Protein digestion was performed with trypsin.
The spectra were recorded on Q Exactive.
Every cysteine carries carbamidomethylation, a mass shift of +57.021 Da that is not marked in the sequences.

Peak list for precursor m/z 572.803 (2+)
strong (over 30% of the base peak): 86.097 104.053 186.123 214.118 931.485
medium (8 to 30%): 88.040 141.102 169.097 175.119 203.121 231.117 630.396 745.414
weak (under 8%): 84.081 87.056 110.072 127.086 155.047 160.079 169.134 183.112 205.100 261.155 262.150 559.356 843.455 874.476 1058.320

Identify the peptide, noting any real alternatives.
NVGEN(deam)ALAISR 0.99

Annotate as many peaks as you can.
186.123 -> a2, 931.485 -> y9, 86.097 -> imm. L/I, 214.118 -> b2, 630.396 -> y6, 745.414 -> y7, 175.119 -> y1, 559.356 -> y5, 874.476 -> y8, 262.150 -> y2, 87.056 -> a1

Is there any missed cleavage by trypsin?
No site was missed.

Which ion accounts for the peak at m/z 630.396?
m/z 630.396 is identified as y6, representing the last 6 residues (ALAISR), charge 1+.

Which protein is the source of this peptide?
Bifunctional protein GlmU (glmU, P0ACC8), residues 430 to 440.